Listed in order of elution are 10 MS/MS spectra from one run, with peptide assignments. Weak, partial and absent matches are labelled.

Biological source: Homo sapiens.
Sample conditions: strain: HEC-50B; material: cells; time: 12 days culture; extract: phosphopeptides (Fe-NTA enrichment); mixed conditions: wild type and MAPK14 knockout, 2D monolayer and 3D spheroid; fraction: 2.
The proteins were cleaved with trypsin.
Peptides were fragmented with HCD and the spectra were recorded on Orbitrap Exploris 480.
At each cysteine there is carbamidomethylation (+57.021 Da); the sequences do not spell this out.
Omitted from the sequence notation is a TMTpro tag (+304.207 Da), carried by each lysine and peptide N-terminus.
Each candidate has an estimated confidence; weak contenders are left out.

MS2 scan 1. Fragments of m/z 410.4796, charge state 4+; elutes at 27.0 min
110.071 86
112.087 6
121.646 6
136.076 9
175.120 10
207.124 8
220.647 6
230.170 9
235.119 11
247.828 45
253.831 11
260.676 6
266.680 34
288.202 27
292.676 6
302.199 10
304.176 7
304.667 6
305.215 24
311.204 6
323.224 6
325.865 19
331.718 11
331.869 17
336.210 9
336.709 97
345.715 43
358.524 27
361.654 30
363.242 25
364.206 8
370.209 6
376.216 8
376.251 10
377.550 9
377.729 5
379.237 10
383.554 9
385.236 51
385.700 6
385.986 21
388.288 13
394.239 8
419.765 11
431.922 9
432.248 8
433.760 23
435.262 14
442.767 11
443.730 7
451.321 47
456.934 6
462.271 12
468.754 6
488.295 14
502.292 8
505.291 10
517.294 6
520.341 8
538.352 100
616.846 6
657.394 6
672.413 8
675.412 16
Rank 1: ARAS[+79.9663]PPHSK
Assignment confidence: high, 99%
Annotation: 451.321 = y1+ | 538.352 = y2+ | 675.412 = y3+ | 435.262 = y5++ | 376.251 = b1+ | 266.680 = b2++ | 302.199 = b3++ | 385.700 = b4++ | 520.341 = y2-H2O+ | 260.676 = y2-H2O++ | 657.394 = y3-H2O+ | 377.729 = y4-H2O++ | 505.291 = y7-H3PO4++ | 672.413 = b4-H3PO4+ | 336.709 = b4-H3PO4++ | 385.236 = b5-H3PO4++ | 433.760 = b6-H3PO4++ | 502.292 = b7-H3PO4++ | 385.986 = precursor-H3PO4++++ | 207.124 = int(PH-CO) | 235.119 = int(PH) | 110.071 = imm(H) | 112.087 = imm(R-NH3) | 305.215 = whole tag

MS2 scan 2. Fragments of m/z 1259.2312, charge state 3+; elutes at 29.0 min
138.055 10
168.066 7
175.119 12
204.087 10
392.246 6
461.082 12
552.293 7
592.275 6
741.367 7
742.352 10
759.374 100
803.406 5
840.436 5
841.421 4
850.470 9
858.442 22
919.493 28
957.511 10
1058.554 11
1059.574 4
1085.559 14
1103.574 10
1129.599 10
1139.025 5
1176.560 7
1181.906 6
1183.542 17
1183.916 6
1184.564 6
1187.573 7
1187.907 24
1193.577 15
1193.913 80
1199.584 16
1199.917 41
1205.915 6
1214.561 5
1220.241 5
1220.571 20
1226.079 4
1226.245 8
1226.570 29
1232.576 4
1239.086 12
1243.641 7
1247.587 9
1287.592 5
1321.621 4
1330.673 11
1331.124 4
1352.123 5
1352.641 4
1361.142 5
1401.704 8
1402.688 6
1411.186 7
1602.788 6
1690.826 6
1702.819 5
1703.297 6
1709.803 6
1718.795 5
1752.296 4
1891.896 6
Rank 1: SSSQRS[+79.9663]PSPGPNHTSNS[+79.9663]SNASNATVVPQNSSAR at M+1
Assignment confidence: very low, 25%
Not ruled out: SSSQRS[+79.9663]PSPGPNHTS[+79.9663]NSSNASNATVVPQNSSAR at M+1 (very low, 20%); SSSQRS[+79.9663]PS[+79.9663]PGPNHTSNSSNASNATVVPQNSSAR at M+1 (very low, 20%); SSSQRS[+79.9663]PSPGPNHT[+79.9663]SNSSNASNATVVPQNSSAR at M+1 (very low, 10%)
Annotation (top candidate): 175.119 = y1+ | 759.374 = y7+ | 858.442 = y8+ | 957.511 = y9+ | 1058.554 = y10+ | 1129.599 = y11+ | 1243.641 = y12+ | 1330.673 = y13+ | 1401.704 = y14+ | 1602.788 = y16+ | 392.246 = b1+ | 850.470 = b5+ | 741.367 = y7-H2O+ | 742.352 = y7-NH3+ | 840.436 = y8-H2O+ | 841.421 = y8-NH3+ | 919.493 = b6-H3PO4+ | 1103.574 = b8-H3PO4+ | 1183.542 = b8-H2O+ | 552.293 = b8-H3PO4++ | 592.275 = b8-H2O++ | 803.406 = b13-H3PO4++ | 1226.245 = precursor-H3PO4+++ | 1226.570 = precursor-H3PO4+++ 13C

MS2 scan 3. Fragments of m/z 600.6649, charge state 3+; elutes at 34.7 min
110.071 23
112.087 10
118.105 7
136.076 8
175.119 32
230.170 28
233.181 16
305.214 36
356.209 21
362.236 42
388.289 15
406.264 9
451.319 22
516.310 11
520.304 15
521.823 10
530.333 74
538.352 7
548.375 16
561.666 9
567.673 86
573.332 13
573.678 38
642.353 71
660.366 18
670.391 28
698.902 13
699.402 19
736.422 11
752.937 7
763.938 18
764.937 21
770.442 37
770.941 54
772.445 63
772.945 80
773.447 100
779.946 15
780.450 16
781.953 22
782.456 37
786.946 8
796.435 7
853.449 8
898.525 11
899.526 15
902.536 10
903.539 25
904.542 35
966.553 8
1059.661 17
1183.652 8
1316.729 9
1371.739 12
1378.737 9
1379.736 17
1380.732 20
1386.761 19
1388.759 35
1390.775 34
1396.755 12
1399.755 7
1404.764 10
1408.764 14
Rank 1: GPGGS[+79.9663]PGGLQKR at M+1
Assignment confidence: high, 99%
Annotation: 175.119 = y1+ | 1059.661 = y7+ | 530.333 = y7++ | 362.236 = b1+ | 516.310 = b3+ | 573.332 = b4+ | 521.823 = y7-NH3++ | 670.391 = y11-H3PO4++ | 796.435 = b7-H3PO4+ | 853.449 = b8-H3PO4+ | 567.673 = precursor-H3PO4+++ | 112.087 = imm(R-NH3) | 305.214 = whole tag

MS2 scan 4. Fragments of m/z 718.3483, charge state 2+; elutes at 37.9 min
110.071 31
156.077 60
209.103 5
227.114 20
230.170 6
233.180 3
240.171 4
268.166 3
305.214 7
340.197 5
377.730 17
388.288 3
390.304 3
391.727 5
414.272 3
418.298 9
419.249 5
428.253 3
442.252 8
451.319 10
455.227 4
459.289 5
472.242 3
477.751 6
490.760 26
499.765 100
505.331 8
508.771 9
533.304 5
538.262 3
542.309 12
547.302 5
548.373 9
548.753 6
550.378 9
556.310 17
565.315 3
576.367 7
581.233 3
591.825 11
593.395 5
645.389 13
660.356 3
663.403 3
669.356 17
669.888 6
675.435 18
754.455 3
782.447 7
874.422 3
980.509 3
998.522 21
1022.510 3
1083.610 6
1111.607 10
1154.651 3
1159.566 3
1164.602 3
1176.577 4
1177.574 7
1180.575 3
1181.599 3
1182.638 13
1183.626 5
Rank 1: LSAS[+79.9663]HTDLAH
Assignment confidence: medium, 65%
Not ruled out: LSASHT[+79.9663]DLAH (very low, 35%)
Annotation (top candidate): 156.077 = y1+ | 227.114 = y2+ | 340.197 = y3+ | 455.227 = y4+ | 418.298 = b1+ | 505.331 = b2+ | 576.367 = b3+ | 548.753 = b7++ | 209.103 = y2-H2O+ | 538.262 = y5-H2O+ | 645.389 = b4-H3PO4+ | 782.447 = b5-H3PO4+ | 391.727 = b5-H3PO4++ | 442.252 = b6-H3PO4++ | 998.522 = b7-H3PO4+ | 499.765 = b7-H3PO4++ | 1111.607 = b8-H3PO4+ | 556.310 = b8-H3PO4++ | 1182.638 = b9-H3PO4+ | 591.825 = b9-H3PO4++ | 390.304 = a1+ | 548.373 = a3+ | 669.356 = precursor-H3PO4++ | 110.071 = imm(H) | 305.214 = whole tag

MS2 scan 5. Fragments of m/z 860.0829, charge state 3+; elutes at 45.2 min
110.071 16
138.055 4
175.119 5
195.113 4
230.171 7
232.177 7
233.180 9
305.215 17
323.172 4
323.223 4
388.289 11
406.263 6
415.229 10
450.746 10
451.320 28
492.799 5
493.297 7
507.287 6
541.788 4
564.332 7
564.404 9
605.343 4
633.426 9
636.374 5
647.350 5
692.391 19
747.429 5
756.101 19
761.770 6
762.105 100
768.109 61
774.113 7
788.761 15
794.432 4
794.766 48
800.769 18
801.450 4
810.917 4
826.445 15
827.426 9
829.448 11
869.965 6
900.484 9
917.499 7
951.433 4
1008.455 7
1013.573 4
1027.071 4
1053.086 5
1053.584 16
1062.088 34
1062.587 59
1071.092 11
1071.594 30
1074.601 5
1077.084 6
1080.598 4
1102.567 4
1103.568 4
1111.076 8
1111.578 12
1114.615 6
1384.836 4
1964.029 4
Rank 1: TSAQHALTSVS[+79.9663]RGS[+79.9663]S[+79.9663]LK
Assignment confidence: very low, 35%
Not ruled out: TSAQHALTS[+79.9663]VSRGS[+79.9663]S[+79.9663]LK (very low, 30%); TSAQHALTS[+79.9663]VS[+79.9663]RGSS[+79.9663]LK (very low, 25%)
Annotation (top candidate): 451.320 = y1+ | 564.404 = y2+ | 406.263 = b1+ | 493.297 = b2+ | 564.332 = b3+ | 692.391 = b4+ | 829.448 = b5+ | 415.229 = b5++ | 900.484 = b6+ | 450.746 = b6++ | 1013.573 = b7+ | 507.287 = b7++ | 1114.615 = b8+ | 633.426 = y3-H3PO4+ | 801.450 = a5+ | 827.426 = precursor-H3PO4+++ | 110.071 = imm(H) | 305.215 = whole tag

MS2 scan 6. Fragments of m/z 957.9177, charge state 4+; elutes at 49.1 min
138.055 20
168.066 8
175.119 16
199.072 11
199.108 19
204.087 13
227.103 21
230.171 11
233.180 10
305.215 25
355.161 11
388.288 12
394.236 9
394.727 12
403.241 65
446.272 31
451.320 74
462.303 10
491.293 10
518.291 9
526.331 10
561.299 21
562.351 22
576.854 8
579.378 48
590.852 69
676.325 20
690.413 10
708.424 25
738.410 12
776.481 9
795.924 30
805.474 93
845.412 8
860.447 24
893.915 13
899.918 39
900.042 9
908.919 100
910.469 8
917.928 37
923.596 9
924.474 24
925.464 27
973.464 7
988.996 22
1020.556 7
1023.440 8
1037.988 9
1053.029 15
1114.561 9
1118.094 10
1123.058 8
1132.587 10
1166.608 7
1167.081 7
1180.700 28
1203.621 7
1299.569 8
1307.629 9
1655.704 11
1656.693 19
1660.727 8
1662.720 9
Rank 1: WKQEPS[+79.9663]EDEQEQGTS[+79.9663]AES[+79.9663]EPEQK
Assignment confidence: medium, 65%
Not ruled out: WKQEPS[+79.9663]EDEQEQGT[+79.9663]SAES[+79.9663]EPEQK (very low, 15%); WKQEPS[+79.9663]EDEQEQGT[+79.9663]S[+79.9663]AESEPEQK (very low, 5%)
Annotation (top candidate): 451.320 = y1+ | 579.378 = y2+ | 708.424 = y3+ | 805.474 = y4+ | 403.241 = y4++ | 491.293 = b1+ | 923.596 = b2+ | 462.303 = b2++ | 526.331 = b3++ | 1180.700 = b4+ | 590.852 = b4++ | 973.464 = b10++ | 1037.988 = b11++ | 562.351 = y2-NH3+ | 690.413 = y3-H2O+ | 394.236 = y4-H2O++ | 394.727 = y4-NH3++ | 1132.587 = y7-H3PO4+ | 1203.621 = y8-H3PO4+ | 738.410 = b7-H3PO4++ | 795.924 = b8-H3PO4++ | 860.447 = b9-H3PO4++ | 924.474 = b10-H3PO4++ | 988.996 = b11-H3PO4++ | 1053.029 = b12-H3PO4++ | 199.108 = int(EP-CO) | 227.103 = int(EP) | 355.161 = int(QEP) | 305.215 = whole tag

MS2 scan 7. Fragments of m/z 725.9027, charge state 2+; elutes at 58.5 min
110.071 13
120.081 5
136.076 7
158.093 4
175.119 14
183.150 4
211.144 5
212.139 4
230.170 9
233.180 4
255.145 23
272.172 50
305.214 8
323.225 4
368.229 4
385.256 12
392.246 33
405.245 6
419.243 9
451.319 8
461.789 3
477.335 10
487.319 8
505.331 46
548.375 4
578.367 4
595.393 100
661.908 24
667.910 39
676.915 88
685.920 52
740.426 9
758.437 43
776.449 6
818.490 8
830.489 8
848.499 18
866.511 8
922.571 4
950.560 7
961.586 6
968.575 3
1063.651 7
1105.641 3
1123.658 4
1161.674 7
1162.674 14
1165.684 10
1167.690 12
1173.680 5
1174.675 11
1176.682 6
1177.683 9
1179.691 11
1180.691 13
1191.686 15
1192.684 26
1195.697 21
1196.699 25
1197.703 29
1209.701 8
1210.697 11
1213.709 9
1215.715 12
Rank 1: SLPSS[+79.9663]PLLPR
Assignment confidence: fairly high, 90%
Not ruled out: SLPS[+79.9663]SPLLPR (very low, 10%)
Annotation (top candidate): 175.119 = y1+ | 272.172 = y2+ | 385.256 = y3+ | 595.393 = y5+ | 392.246 = b1+ | 505.331 = b2+ | 158.093 = y1-NH3+ | 255.145 = y2-NH3+ | 368.229 = y3-NH3+ | 578.367 = y5-NH3+ | 848.499 = y8-H3PO4+ | 961.586 = y9-H3PO4+ | 487.319 = b2-H2O+ | 758.437 = b5-H3PO4+ | 968.575 = b7-H3PO4+ | 477.335 = a2+ | 676.915 = precursor-H3PO4++ | 183.150 = int(LP-CO) | 211.144 = int(LP) | 305.214 = whole tag

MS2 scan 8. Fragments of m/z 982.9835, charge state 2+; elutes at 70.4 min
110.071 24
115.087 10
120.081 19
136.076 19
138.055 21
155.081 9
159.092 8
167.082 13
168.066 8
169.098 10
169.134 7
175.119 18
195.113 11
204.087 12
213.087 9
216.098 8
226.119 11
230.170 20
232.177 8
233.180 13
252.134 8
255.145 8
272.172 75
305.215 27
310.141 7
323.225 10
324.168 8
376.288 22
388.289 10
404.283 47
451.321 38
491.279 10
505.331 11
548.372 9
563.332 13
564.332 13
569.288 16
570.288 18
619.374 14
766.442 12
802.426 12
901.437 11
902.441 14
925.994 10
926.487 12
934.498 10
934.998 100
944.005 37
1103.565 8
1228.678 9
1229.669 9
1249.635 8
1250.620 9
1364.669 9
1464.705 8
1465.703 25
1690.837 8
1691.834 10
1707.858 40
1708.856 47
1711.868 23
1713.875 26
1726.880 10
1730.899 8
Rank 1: VTNFTVGGFAPMS[+79.9663]PR
Assignment confidence: high, 98%
Annotation: 175.119 = y1+ | 272.172 = y2+ | 404.283 = b1+ | 505.331 = b2+ | 619.374 = b3+ | 766.442 = b4+ | 255.145 = y2-NH3+ | 569.288 = y5-H3PO4+ | 901.437 = y9-H3PO4+ | 376.288 = a1+ | 120.081 = imm(F) | 305.215 = whole tag

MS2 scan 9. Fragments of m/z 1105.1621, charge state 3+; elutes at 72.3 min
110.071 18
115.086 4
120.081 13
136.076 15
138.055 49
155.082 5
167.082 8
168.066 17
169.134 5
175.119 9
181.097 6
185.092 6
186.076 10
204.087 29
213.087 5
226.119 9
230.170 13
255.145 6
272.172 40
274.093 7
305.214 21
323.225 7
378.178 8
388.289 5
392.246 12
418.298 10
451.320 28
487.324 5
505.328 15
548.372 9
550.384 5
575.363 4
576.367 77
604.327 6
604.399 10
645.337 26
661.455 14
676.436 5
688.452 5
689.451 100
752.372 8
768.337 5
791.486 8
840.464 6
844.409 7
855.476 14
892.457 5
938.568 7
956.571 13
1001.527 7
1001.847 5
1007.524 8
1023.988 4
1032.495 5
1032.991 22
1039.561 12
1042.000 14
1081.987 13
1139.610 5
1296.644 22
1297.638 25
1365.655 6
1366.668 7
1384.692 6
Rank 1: SLAIPST[+79.9663]PPNS[+79.9663]PSHS[+79.9663]PCPSPLPFEPR
Assignment confidence: very low, 30%
Not ruled out: SLAIPS[+79.9663]TPPNS[+79.9663]PSHS[+79.9663]PCPSPLPFEPR (very low, 20%); SLAIPST[+79.9663]PPNSPS[+79.9663]HS[+79.9663]PCPSPLPFEPR (very low, 15%); SLAIPS[+79.9663]TPPNSPS[+79.9663]HS[+79.9663]PCPSPLPFEPR (very low, 10%)
Annotation (top candidate): 175.119 = y1+ | 272.172 = y2+ | 645.337 = y5+ | 855.476 = y7+ | 1039.561 = y9+ | 1296.644 = y11+ | 392.246 = b1+ | 505.328 = b2+ | 576.367 = b3+ | 689.451 = b4+ | 255.145 = y2-NH3+ | 1365.655 = y12-H3PO4+ | 487.324 = b2-H2O+ | 956.571 = b7-H3PO4+ | 548.372 = a3+ | 661.455 = a4+ | 167.082 = int(PS-H2O) | 185.092 = int(PS) | 110.071 = imm(H) | 120.081 = imm(F) | 305.214 = whole tag | 1297.638 = y11+ 13C | 1366.668 = y12-H3PO4+ 13C

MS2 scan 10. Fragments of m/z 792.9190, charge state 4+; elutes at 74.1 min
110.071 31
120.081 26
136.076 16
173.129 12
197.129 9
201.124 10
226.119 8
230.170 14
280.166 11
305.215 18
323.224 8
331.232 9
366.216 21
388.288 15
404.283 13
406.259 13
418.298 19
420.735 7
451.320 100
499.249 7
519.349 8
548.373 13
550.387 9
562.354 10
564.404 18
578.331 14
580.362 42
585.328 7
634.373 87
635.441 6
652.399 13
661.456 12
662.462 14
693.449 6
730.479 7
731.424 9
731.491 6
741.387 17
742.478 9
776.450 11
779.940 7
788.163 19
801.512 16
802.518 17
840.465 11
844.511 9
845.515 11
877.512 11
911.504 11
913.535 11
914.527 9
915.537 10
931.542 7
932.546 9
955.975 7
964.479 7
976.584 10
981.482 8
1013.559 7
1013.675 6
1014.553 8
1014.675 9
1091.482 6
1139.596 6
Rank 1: ITDPLSLNTCTDEGHVVLAS[+79.9663]PLK
Assignment confidence: high, 99%
Annotation: 451.320 = y1+ | 564.404 = y2+ | 661.456 = y3+ | 331.232 = y3++ | 418.298 = b1+ | 519.349 = b2+ | 634.373 = b3+ | 731.424 = b4+ | 844.511 = b5+ | 931.542 = b6+ | 730.479 = y4-H3PO4+ | 801.512 = y5-H3PO4+ | 1013.675 = y7-H3PO4+ | 913.535 = b6-H2O+ | 110.071 = imm(H) | 305.215 = whole tag | 802.518 = y5-H3PO4+ 13C